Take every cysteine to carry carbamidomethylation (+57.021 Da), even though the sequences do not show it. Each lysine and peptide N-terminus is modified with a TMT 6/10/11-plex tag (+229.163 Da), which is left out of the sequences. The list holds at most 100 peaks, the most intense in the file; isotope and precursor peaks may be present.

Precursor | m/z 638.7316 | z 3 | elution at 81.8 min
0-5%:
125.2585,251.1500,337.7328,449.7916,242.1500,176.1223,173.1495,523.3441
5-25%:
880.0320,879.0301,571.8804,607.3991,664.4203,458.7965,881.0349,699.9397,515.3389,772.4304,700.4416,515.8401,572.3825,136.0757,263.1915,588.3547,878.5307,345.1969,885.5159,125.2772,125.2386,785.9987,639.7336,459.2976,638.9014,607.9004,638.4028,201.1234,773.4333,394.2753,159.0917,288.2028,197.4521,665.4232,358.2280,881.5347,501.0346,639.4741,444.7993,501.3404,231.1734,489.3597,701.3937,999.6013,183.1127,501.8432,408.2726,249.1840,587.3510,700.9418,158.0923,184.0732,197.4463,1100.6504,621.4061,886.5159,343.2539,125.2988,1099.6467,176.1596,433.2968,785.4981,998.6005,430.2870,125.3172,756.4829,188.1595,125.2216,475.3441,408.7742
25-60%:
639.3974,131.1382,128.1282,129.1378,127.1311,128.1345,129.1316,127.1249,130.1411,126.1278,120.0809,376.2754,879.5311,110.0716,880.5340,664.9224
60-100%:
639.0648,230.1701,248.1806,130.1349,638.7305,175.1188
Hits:
  DKLTLLANALLDR [0.99]
Mods: only the fixed ones
Molecular formula: C80[13C]8H154N20[15N]2O24
Precursor mass error: +0.7 ppm
Intensity explained: 66%
Backbone bonds with an ion: 10 of 12
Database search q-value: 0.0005
Residues the ladder does not order: K2-L3, L11-D12
What each peak is:
- 175.12: y1
- 587.35: y5
- 701.39: y6
- 772.43: y7
- 885.52: y8
- 998.60: y9
- 1099.65: y10
- 785.50: y12 2+
- 345.20: b1
- 408.27: b3 2+
- 458.80: b4 2+
- 515.34: b5 2+
- 571.88: b6 2+
- 607.40: b7 2+
- 664.42: b8 2+
- 699.94: b9 2+
- 756.48: b10 2+
- 158.09: y1-NH3
- 449.79: b4-H2O 2+
- 638.73: parent 3+
- 230.17: cleaved tag
- 126.13: reporter ion
- 127.12: reporter ion
- 127.13: reporter ion
- 128.13: reporter ion
- 128.13: reporter ion
- 129.13: reporter ion
- 129.14: reporter ion
- 130.13: reporter ion
- 130.14: reporter ion
- 131.14: reporter ion
- 176.12: y1 13C
- 231.17: cleaved tag 13C
- 408.77: b3 2+ 13C
- 459.30: b4 2+ 13C
- 515.84: b5 2+ 13C
- 572.38: b6 2+ 13C
- 607.90: b7 2+ 13C
- 639.06: parent 3+ 13C
- 639.40: parent 3+ 13C2
- 639.73: parent 3+ 13C3
- 664.92: b8 2+ 13C
- 665.42: b8 2+ 13C2
- 700.44: b9 2+ 13C
- 700.94: b9 2+ 13C2
- 773.43: y7 13C
- 886.52: y8 13C
- 1100.65: y10 13C

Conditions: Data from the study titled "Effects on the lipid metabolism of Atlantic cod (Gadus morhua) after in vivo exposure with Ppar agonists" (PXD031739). The sample was obtained from Gadus morhua. Experimental condition: material: liver. The digesting enzyme was trypsin. The fragmentation method was HCD, and the measurements were made on Q Exactive.